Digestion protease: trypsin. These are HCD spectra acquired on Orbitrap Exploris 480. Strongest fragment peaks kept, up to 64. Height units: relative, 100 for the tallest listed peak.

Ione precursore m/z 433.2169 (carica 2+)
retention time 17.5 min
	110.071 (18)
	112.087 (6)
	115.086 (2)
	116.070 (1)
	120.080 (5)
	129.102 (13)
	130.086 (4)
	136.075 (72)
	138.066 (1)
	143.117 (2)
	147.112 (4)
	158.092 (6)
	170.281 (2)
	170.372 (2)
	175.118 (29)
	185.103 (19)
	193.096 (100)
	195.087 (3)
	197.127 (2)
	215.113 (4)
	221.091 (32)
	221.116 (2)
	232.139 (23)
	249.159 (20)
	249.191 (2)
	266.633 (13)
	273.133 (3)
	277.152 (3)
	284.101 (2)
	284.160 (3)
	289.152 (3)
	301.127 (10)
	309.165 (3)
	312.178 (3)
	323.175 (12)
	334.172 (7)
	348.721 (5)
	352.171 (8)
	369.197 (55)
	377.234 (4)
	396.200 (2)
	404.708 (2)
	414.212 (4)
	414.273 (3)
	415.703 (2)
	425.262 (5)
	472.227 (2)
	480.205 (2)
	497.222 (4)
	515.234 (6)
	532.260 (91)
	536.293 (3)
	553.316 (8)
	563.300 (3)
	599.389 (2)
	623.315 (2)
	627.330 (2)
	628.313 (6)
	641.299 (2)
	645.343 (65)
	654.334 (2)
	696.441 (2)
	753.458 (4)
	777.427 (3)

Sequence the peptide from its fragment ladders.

The precursor has m/z 433.2169 and charge 2+, which gives a neutral mass of 864.419 Da.

y ladder, read from the C-terminal end, beginning with water plus a proton (19.018):
y1 175.118: +156.100 = R
y2 232.139: +57.021 = G
y3 369.197: +137.058 = H
y4 532.260: +163.063 = Y
y5 645.343: +113.083 = L/I
Between the last y ion and the whole peptide (MH+): 220.08 = a gap (could be G + Y, in either order)

b ladder as read from the N-terminus, with a proton (1.007) as the base:
b2 221.091: +220.084 = a gap (could be G + Y, in either order)
b3 334.172: +113.081 = L/I

These steps get as far as [gap 220.084]LYHGR, leaving the gaps open. L stands for leucine or isoleucine, which have the same mass.

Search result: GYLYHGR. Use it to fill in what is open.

220.084 = GY (calculated 220.085)
Peptide mass: 864.424 Da (calculated).

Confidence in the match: confident
Fragment ions:
110.071  immonium H
112.087  immonium R-NH3
136.075  immonium Y
158.092  y1-NH3
175.118  y1
193.096  a2
195.087  HG internal
215.113  y2-NH3
221.091  b2
232.139  y2
249.159  YL-CO internal
266.633  y4 2+
273.133  YH-CO internal
277.152  YL internal
301.127  YH internal
323.175  y5 2+
334.172  b3
352.171  y3-NH3
369.197  y3
404.708  y6 2+
414.212  LYH internal
515.234  y4-NH3
532.260  y4
628.313  y5-NH3
645.343  y5